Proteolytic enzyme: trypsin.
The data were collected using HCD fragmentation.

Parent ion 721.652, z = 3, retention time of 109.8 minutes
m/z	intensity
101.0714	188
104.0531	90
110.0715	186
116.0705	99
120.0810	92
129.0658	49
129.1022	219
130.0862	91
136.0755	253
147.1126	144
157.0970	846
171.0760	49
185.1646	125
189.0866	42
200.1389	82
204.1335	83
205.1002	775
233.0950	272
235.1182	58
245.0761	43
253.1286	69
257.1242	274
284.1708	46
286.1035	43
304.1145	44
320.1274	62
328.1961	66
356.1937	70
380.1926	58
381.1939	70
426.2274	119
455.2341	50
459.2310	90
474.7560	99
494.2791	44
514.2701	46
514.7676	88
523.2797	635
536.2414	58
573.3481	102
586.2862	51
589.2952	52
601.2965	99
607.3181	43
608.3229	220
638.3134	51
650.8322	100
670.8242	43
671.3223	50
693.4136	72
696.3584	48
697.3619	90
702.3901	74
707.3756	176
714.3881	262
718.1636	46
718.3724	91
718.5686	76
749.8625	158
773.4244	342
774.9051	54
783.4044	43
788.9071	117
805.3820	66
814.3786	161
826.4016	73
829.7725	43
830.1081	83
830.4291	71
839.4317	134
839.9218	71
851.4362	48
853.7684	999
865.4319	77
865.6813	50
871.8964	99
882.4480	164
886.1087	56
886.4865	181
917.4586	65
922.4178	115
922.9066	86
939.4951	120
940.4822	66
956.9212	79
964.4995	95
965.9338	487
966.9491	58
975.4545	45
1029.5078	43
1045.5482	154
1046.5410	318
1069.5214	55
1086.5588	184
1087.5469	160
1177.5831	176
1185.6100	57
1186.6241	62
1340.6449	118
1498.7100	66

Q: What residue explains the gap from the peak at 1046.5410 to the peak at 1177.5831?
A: The interval measures 131.0421 and matches methionine (M), residue mass 131.0405.

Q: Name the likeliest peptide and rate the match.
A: TMSTDEGTYMC(+57.02)IAENRVGK 0.99

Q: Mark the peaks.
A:
104.0531	immonium M
129.1022	y1-H2O
130.0862	y1-NH3
136.0755	immonium Y
147.1126	y1
204.1335	y2
205.1002	a2
233.0950	b2
286.1035	internal-STD-H2O
304.1145	internal-STD
320.1274	b3
514.7676	y9-H2O 2+
573.3481	y5
589.2952	y10 2+
670.8242	y11 2+
671.3223	y11 2+ isotope
702.3901	y6
749.8625	y13 2+
773.4244	y7
805.3820	y14-H2O 2+
814.3786	y14 2+
871.8964	y15 2+
922.4178	y16 2+
956.9212	y17-H2O 2+
965.9338	y17 2+
1029.5078	y9-NH3
1046.5410	y9
1177.5831	y10
1340.6449	y11
1498.7100	y13

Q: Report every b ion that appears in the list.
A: b2 and b3.

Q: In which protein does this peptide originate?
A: Roundabout homolog 2 (ROBO2, Q9HCK4), residues 283 to 301.

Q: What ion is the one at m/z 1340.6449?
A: The peak at m/z 1340.6449 is the ion y11, which here means the last 11 residues (YMCIAENRVGK), charge 1+.

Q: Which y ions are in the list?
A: y1, y2, y5, y6, y7, y9, y10, y11, y13, y14, y15, y16 and y17.